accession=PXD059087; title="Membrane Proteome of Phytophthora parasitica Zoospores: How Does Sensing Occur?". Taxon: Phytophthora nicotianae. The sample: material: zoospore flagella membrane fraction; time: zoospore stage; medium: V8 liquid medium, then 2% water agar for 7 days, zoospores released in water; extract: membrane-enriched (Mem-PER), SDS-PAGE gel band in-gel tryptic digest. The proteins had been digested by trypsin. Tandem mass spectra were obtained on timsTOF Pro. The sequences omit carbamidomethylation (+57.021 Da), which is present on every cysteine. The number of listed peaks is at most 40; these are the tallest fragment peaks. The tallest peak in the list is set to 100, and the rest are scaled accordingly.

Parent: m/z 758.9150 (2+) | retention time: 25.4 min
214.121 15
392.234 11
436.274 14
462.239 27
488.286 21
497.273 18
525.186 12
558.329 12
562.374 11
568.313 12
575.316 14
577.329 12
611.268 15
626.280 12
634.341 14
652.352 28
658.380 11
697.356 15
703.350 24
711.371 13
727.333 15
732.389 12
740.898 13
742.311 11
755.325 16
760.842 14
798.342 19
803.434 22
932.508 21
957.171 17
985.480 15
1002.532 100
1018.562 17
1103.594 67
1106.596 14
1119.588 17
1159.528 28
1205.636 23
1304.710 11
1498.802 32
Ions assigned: 488.286: y4; 575.316: y5 +S; 803.434: y7 +EV; 1002.532: y9 +AQ; 1103.594: y10 +T; 652.352: y12²⁺ +VT; 214.121: b2 +VN; 497.273: b5-H2O; 568.313: b6-H2O; 697.356: b7-NH3
First choice: VNVTTAQEVSPLMK
Match confidence: probable
Elemental formula: C65H113N17O22S
Calculated mass: 1515.7967 Da
Error: +12.4 ppm
Intensity explained: 39%
Bond coverage: 6 of 13
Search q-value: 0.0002
Measured neutral mass: 1515.815 Da